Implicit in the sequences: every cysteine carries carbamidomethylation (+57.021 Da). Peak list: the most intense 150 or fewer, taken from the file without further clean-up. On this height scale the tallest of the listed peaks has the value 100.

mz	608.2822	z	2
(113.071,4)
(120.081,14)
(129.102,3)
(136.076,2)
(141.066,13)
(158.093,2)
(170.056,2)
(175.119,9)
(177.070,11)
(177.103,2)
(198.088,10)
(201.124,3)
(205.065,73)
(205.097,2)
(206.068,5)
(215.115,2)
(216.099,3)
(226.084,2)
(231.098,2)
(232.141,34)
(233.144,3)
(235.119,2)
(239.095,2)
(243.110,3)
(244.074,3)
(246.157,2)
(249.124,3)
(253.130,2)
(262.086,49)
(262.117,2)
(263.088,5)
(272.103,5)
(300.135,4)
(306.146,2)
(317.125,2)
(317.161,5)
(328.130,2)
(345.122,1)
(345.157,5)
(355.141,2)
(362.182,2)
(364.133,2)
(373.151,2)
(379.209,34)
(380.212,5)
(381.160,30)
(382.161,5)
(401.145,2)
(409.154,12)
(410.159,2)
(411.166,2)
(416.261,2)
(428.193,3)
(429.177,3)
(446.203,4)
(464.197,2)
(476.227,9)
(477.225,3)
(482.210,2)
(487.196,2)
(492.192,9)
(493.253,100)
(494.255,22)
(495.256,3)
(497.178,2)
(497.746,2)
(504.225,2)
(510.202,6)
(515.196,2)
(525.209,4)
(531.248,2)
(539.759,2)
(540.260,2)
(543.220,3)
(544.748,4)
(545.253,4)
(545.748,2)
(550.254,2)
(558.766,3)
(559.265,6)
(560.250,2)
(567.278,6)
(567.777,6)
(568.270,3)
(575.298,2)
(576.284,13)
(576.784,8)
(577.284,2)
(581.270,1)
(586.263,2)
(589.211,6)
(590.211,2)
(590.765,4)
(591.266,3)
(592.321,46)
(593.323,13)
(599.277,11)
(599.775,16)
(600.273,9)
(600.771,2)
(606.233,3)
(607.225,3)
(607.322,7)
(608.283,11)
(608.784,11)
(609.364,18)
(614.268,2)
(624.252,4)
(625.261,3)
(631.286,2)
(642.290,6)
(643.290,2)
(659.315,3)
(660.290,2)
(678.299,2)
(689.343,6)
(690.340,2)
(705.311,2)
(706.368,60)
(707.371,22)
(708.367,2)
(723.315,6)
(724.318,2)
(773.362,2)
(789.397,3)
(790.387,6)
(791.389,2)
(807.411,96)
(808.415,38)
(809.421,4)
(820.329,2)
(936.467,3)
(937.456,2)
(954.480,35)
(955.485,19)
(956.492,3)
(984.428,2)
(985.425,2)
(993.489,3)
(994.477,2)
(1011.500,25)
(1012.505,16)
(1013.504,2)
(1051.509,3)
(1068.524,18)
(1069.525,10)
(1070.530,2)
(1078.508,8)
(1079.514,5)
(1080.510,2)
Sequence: M[Oxidation]GGFTNVNFGR [firm, 99%]
Modifications: oxidation on M1
Chemical formula: C52H78N16O16S
Monoisotopic mass: 1214.5502 Da
Precursor error: -0.3 ppm
Share of listed intensity explained: 83%
Species: Homo sapiens
Neutral mass: 1214.550 Da
Peak annotations: 175.119 [y1+] | 232.141 [y2+] | 379.209 [y3+] | 493.253 [y4+] | 592.321 [y5+] | 706.368 [y6+] | 807.411 [y7+] | 954.480 [y8+] | 1011.500 [y9+] | 1068.524 [y10+] | 205.065 [b2+] | 262.086 [b3+] | 409.154 [b4+] | 510.202 [b5+] | 723.315 [b7+] | 984.428 [b9+] | 158.093 [y1-NH3+] | 215.115 [y2-NH3+] | 362.182 [y3-NH3+] | 476.227 [y4-NH3+] | 575.298 [y5-NH3+] | 689.343 [y6-NH3+] | 789.397 [y7-H2O+] | 790.387 [y7-NH3+] | 936.467 [y8-H2O+] | 937.456 [y8-NH3+] | 993.489 [y9-H2O+] | 994.477 [y9-NH3+] | 497.746 [y9-NH3++] | 141.066 [b2-CH4SO+] | 198.088 [b3-CH4SO+] | 244.074 [b3-H2O+] | 345.157 [b4-CH4SO+] | 446.203 [b5-CH4SO+] | 492.192 [b5-H2O+] | 560.250 [b6-CH4SO+] | 606.233 [b6-H2O+] | 659.315 [b7-CH4SO+] | 705.311 [b7-H2O+] | 773.362 [b8-CH4SO+] | 820.329 [b8-NH3+] | 177.070 [a2+] | 381.160 [a4+] | 482.210 [a5+] | 576.284 [precursor-CH4SO++] | 599.277 [precursor-H2O++] | 599.775 [precursor-NH3++] | 608.283 [precursor++] | 177.103 [internal GF-CO] | 205.097 [internal GF] | 216.099 [internal TN] | 249.124 [internal FT] | 262.117 [internal NF] | 306.146 [internal GFT] | 120.081 [imm(F)] | 206.068 [b2+ 13C] | 233.144 [y2+ 13C] | 263.088 [b3+ 13C] | 380.212 [y3+ 13C] | 382.161 [a4+ 13C] | 410.159 [b4+ 13C] | 494.255 [y4+ 13C] | 495.256 [y4+ 13C2] | 576.784 [precursor-CH4SO++ 13C] | 577.284 [precursor-CH4SO++ 13C2] | 593.323 [y5+ 13C] | 600.273 [precursor-NH3++ 13C] | 600.771 [precursor-NH3++ 13C2] | 608.784 [precursor++ 13C] | 707.371 [y6+ 13C] | 724.318 [b7+ 13C] | 791.389 [y7-NH3+ 13C] | 808.415 [y7+ 13C] | 809.421 [y7+ 13C2] | 955.485 [y8+ 13C] | 956.492 [y8+ 13C2] | 985.425 [b9+ 13C] | 1012.505 [y9+ 13C] | 1013.504 [y9+ 13C2] | 1069.525 [y10+ 13C] | 1070.530 [y10+ 13C2]

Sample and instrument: The biological source of the sample is Homo sapiens. Ions fragmented via HCD.